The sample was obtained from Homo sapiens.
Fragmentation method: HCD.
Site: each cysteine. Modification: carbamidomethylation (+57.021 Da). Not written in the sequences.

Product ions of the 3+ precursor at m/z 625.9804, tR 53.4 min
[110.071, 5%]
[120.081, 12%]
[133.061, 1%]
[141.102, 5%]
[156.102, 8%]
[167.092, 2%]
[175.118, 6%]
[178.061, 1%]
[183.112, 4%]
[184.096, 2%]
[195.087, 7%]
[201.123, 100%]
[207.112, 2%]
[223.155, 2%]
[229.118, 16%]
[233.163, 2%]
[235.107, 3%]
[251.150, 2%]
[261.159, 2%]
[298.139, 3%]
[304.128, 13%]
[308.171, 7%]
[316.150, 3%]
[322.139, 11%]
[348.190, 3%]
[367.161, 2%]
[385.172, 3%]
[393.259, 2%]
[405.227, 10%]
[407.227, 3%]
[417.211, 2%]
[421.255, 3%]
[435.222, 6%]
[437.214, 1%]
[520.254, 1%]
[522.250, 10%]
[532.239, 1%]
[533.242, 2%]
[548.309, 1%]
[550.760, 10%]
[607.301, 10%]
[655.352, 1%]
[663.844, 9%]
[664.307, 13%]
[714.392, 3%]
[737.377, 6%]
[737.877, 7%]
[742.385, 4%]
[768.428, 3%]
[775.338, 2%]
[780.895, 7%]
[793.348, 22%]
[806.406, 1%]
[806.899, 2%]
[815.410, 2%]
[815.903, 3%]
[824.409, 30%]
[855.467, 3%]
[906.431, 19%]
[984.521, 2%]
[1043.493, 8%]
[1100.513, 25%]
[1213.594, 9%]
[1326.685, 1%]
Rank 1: DISSFLLGHIEGSDMVR [confident, 99%]
Formula: C81H130N22O27S; Calculated mass: 1874.9196 Da; Mass error: -0.1 ppm; Protein: Protein O-mannose kinase (POMK, Q9H5K3); Residues: 287-303; Protein's organism: Homo sapiens; Neutral mass: 1874.919 Da; Stretches of unproven order: D1-I2, G12-S13, M15-V16
Annotation:
H immonium: 110.07
F immonium: 120.08
internal-GH-CO: 167.09
y1: 175.12
internal-GH: 195.09
a2: 201.12
internal-SF-CO: 207.11
internal-HI-CO: 223.16
b2: 229.12
internal-FL-CO: 233.16
internal-SF: 235.11
internal-HI: 251.15
internal-FL: 261.16
b3-H2O: 298.14
internal-SSF-H2O: 304.13
internal-LGH: 308.17
b3: 316.15
internal-SSF: 322.14
internal-SFL: 348.19
b4-H2O: 385.17
y3: 405.23
internal-LLGH: 421.26
internal-ISSF: 435.22
internal-GHIE: 437.21
y4: 520.25
y9^2: 522.25
b5-H2O: 532.24
y10^2: 550.76
y11^2: 607.30
y12^2: 663.84
y6: 664.31
y13^2: 737.38
y13^2 isotope: 737.88
y7-H2O: 775.34
y14^2: 780.90
y7: 793.35
y15-H2O^2: 815.41
y15-NH3^2: 815.90
y15^2: 824.41
y8: 906.43
y9: 1043.49
y10: 1100.51
y11: 1213.59
y12: 1326.69